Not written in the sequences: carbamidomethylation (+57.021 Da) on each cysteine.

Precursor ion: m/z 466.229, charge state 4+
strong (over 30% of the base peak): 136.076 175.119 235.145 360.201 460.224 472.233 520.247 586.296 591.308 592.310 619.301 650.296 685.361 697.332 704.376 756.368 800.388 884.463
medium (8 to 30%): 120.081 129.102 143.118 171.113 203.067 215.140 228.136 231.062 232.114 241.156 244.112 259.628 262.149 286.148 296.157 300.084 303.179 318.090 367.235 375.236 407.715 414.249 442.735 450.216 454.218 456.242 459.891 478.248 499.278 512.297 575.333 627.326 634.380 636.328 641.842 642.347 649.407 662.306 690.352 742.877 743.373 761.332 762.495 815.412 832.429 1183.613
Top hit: VYDDSVGEIKEDHLSR
How sure: 0.99
Mods: none; Chemical formula: C79H124N22O30; Monoisotopic mass: 1860.8854 Da; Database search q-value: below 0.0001; Taxon: Caenorhabditis elegans; Neutral mass: 1860.887 Da; Order not shown by the fragments: V1-Y2, G7-E8
Annotated peaks: 175.119: y1+ | 262.149: y2+ | 375.236: y3+ | 512.297: y4+ | 627.326: y5+ | 756.368: y6+ | 884.463: y7+ | 442.735: y7++ | 499.278: y8++ | 1183.613: y10+ | 592.310: y10++ | 641.842: y11++ | 685.361: y12++ | 742.877: y13++ | 800.388: y14++ | 235.145: a2+ | 136.076: immonium Y | 642.347: y11++ isotope

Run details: Species sampled: Caenorhabditis elegans. Recorded for this sample: material: whole body; genotype: wild type; treatment: Escherichia coli OP50 (control); time: 12 h post L4 (young adult); medium: peptone-free medium plates. Digested with trypsin. Mass spectrometer: Orbitrap Fusion Lumos. Fragmentation method: HCD.